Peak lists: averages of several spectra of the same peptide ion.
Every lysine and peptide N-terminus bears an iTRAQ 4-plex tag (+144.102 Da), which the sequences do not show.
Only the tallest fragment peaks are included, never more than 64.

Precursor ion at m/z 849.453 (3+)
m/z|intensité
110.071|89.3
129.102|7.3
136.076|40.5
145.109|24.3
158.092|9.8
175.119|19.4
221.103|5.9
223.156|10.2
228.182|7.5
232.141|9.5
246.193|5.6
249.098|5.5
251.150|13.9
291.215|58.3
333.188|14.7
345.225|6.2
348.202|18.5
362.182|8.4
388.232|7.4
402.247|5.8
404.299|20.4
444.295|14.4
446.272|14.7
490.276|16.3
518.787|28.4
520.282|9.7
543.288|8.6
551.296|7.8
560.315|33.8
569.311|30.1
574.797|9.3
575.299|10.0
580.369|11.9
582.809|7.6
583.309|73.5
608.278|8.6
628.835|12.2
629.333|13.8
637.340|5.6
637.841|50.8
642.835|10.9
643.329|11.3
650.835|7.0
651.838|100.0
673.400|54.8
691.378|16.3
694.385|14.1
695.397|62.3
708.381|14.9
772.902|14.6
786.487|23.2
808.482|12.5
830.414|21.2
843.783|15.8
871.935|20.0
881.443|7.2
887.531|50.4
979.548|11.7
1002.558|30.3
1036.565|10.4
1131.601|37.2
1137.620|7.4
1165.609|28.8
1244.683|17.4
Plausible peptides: {"YKDLGNGEHLEDTILNITGR": "99%"}
Mods: only the fixed ones | Molecular formula: C105[13C]6H180N30[15N]2O36 | Calculated mass: 2545.3380 Da | Matched intensity: 76% | Order taken from the database: Y1-K2, G5-N6
Assigned peaks: imm H 110.071; imm Y 136.076; whole tag 145.109; y1-17 158.092; y1 175.119; internal-HL-28 223.156; y2 232.141; internal-HL 251.150; y3 333.188; b3^2 348.202; internal-KD 388.232; y4 446.272; b6^2 490.276; b7^2 518.787; y5-17 543.288; y5 560.315; b8-17^2 574.797; b8-17^2 isotope 575.299; b2 580.369; b8^2 583.309; b9-18^2 642.835; b9-17^2 643.329; b9^2 651.838; y6 673.400; y12^2 691.378; b3 695.397; b10^2 708.381; b11^2 772.902; y7 786.487; b4 808.482; b12^2 830.414; prec-17^3 843.783; b13-18^2 871.935; y8 887.531; b6 979.548; y9 1002.558; b7 1036.565; y10 1131.601; a8 1137.620; b8 1165.609; y11 1244.683

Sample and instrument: The sample under study is from Plasmodium falciparum. Fragmentation type: HCD.